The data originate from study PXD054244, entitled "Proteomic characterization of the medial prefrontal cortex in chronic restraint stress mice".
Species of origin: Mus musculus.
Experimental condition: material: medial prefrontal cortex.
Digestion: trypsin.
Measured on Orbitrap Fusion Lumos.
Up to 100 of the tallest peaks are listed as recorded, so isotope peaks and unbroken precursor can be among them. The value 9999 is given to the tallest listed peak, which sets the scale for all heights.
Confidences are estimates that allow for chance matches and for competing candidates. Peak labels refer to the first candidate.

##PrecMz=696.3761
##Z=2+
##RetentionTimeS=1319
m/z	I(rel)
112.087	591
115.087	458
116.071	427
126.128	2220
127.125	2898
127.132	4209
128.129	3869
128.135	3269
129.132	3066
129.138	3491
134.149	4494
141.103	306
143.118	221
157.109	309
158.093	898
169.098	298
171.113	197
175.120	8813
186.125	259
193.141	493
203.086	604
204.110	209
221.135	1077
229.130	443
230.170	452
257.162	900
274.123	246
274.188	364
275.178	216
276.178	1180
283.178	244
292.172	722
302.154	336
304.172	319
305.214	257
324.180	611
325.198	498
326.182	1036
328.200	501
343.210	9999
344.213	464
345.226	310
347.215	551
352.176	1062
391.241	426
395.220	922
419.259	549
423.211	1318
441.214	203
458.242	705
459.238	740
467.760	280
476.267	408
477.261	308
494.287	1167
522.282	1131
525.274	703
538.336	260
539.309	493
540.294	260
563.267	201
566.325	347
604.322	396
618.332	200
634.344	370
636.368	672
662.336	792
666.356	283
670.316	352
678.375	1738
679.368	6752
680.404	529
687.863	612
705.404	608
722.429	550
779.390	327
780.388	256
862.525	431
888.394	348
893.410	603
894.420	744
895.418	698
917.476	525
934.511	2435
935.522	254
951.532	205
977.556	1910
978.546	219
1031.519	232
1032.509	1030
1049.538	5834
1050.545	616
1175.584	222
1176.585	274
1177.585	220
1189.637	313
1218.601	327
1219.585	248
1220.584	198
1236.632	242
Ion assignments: 175.120 y1 +R, 343.210 y3 +PA, 458.242 y4 +D, 670.316 y6 +PD, 419.259 b1 +(tmtpro)-N, 566.325 b2 +F, 722.429 b3 +R, 934.511 b5 +PD, 467.760 b5++, 1049.538 b6 +D, 525.274 b6++, 157.109 y1-H2O, 158.093 y1-NH3, 229.130 y2-NH3, 325.198 y3-H2O, 326.182 y3-NH3, 441.214 y4-NH3, 705.404 b3-NH3, 917.476 b5-NH3, 1031.519 b6-H2O, 1032.509 b6-NH3, 538.336 a2, 687.863 prec-NH3++, 141.103 int(PA-CO), 169.098 int(PA), 112.087 immonium R-NH3, 305.214 cleaved tag, 126.128 tag reporter, 127.125 tag reporter, 127.132 tag reporter, 128.129 tag reporter, 128.135 tag reporter, 129.132 tag reporter, 129.138 tag reporter, 134.149 tag reporter, 344.213 y3 M+1, 935.522 b5 M+1, 1050.545 b6 M+1
Best hit: (tmtpro)-NFRPDDPAR
Reliability: 99%
Lower-ranked matches: none found
PTMs: a TMTpro tag on the N-terminus | Elemental formula: C54[13C]7H95N17[15N]2O18 | Explained intensity: 63% | Protein: Dynamin-1 (Dnm1, P39053) | Protein positions: 316-324 | Measured neutral mass: 1390.738 Da | Residues the ladder does not order: P4-D5, P7-A8